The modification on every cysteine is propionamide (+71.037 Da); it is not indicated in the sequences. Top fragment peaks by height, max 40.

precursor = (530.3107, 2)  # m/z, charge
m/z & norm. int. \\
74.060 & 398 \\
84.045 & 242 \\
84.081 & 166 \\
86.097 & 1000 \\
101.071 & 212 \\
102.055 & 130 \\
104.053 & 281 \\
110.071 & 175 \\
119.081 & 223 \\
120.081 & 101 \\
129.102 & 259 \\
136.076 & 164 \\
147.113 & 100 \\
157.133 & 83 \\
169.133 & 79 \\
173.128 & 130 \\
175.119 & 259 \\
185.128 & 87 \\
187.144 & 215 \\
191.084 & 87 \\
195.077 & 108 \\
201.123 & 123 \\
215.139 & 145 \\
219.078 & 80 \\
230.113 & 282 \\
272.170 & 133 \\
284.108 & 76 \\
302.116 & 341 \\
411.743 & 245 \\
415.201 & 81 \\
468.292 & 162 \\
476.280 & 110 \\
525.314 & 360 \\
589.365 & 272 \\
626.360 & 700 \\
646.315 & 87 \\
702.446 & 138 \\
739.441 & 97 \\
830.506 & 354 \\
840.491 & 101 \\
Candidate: TQQIISTIR [99%]
Elemental formula: C45H82N14O15
Precursor error: -1.5 ppm
Intensity explained: 39%
Backbone bonds with an ion: 5 of 8
Protein's organism: Bos taurus
Order not fixed by the main ion series: T1-Q2, S6-I8
What each peak is: 86.097 = imm L/I, 74.060 = a1, 830.506 = y7, 230.113 = b2, 589.365 = y5, 175.119 = y1, 84.045 = imm Q-17, 101.071 = imm Q, 702.446 = y6, 476.280 = y4
Likely co-fragmented peptide: MSTITGPVPR, charge 2, m/z 529.79; its peaks: 219.078 = b2, 272.170 = y2, 468.292 = y4, 525.314 = y5, 626.360 = y6, 739.441 = y7, 840.491 = y8

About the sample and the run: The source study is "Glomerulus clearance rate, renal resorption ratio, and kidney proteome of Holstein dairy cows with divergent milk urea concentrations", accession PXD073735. This one is from Bos taurus. Experimental condition: strain: German Holstein; material: kidney cortex and medulla; medium: total mixed ration, 15% crude protein. Digestion: trypsin. Tandem mass spectra were obtained on Q Exactive HF.